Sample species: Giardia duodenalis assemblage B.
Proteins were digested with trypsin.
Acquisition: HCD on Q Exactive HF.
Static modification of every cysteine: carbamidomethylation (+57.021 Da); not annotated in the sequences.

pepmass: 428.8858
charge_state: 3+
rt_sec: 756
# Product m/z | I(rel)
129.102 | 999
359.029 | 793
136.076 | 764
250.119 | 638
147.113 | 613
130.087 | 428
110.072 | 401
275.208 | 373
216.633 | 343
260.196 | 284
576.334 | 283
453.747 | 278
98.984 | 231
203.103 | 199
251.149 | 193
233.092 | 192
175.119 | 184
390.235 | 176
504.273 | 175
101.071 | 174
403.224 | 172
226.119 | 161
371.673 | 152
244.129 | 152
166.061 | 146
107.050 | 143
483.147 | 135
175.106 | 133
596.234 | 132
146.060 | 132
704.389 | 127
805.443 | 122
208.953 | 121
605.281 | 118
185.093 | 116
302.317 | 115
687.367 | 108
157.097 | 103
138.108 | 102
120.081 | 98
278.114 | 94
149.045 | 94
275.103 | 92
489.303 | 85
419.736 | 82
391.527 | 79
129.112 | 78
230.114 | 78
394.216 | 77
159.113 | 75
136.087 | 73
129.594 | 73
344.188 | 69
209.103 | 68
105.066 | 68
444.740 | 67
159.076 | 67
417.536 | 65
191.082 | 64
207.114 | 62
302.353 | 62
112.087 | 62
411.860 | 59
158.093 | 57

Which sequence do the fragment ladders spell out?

Precursor (3+) at m/z 428.8858: neutral mass 1283.636 Da.

y ions, from the C-terminus, starting at water plus a proton (19.018):
y1 147.113: +128.095 = K
y2 275.208: +128.095 = K
y3 390.235: +115.027 = D
y4 489.303: +99.068 = V
y5 576.334: +87.031 = S
y6 704.389: +128.055 = Q
y7 805.443: +101.054 = T
What is left from the last y ion to MH+: 479.20 = an unread stretch

Together the steps give [479.20]TQSVDKK, with each open stretch written as its mass.

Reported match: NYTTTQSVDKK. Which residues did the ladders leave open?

NYTT accounts for the 479.20 gap (calc. 479.202).
Its calculated mass is 1283.636 Da, and the precursor gives 1283.636.

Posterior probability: 0.99
Fragment ions:
- y1, 147.113
- y2, 275.208
- y2 2+, 138.108
- y3, 390.235
- y4, 489.303
- y5, 576.334
- y6, 704.389
- y7, 805.443
- y7 2+, 403.224
- y8 2+, 453.747
- y9 2+, 504.273
- b2, 278.114
- y1-H2O, 129.102
- y1-NH3, 130.087
- y2-NH3 2+, 129.594
- y6-NH3, 687.367
- y6-NH3 2+, 344.188
- y7-H2O 2+, 394.216
- y8-H2O 2+, 444.740
- a2, 250.119
- imm Q, 101.071
- imm Y, 136.076